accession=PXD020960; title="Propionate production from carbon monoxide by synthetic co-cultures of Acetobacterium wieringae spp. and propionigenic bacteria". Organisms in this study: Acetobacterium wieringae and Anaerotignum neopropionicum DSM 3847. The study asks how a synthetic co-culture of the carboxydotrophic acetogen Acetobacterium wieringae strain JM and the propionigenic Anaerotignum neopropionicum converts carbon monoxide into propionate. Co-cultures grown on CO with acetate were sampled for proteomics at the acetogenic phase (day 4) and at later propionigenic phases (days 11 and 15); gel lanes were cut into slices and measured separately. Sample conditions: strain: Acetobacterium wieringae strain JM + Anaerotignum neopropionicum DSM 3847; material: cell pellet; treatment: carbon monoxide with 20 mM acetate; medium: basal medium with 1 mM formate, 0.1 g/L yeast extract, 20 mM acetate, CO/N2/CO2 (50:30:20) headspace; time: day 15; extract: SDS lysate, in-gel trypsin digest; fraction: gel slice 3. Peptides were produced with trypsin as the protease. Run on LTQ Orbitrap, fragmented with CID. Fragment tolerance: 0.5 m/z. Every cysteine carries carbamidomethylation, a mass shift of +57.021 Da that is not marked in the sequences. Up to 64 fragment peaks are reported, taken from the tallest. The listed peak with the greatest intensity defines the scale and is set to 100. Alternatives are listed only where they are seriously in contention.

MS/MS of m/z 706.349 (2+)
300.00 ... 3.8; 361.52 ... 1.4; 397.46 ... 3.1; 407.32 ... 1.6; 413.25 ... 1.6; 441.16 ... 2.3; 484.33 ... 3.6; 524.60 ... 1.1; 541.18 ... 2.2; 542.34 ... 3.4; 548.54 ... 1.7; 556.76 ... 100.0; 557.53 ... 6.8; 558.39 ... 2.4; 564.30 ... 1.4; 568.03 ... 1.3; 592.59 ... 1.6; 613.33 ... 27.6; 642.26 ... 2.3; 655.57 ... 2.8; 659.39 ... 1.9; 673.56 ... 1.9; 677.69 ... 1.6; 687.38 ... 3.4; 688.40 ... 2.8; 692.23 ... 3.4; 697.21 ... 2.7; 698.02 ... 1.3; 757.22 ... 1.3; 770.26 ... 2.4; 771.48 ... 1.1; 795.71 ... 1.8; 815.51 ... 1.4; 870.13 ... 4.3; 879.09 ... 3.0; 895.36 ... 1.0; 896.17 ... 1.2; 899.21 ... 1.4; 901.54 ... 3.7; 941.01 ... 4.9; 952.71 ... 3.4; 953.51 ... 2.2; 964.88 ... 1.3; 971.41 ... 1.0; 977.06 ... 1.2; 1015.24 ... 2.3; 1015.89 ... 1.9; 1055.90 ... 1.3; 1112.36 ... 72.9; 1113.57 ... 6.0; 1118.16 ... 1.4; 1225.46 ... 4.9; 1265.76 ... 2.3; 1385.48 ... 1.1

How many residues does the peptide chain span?
12 amino acid residues.

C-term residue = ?
Lysine, i.e. K.

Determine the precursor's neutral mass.
1410.683 Da, from (m/z − 1.00728) × 2.

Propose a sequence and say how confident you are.
#1 GEIPNMDITFFK (prob. 0.99)

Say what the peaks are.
[(300.00, "b3"), (441.16, "y3"), (542.34, "y4"), (556.76, "y9²⁺"), (613.33, "y10²⁺"), (642.26, "b6"), (655.57, "y5"), (697.21, "precursor-H2O²⁺"), (770.26, "y6"), (901.54, "y7"), (1015.24, "y8"), (1112.36, "y9"), (1225.46, "y10"), (1265.76, "b11")]

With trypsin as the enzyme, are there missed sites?
No, none.

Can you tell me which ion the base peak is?
The m/z 556.76 peak is y9²⁺, meaning the last 9 residues (PNMDITFFK), charge 2+.

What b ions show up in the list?
b3, b6 and b11.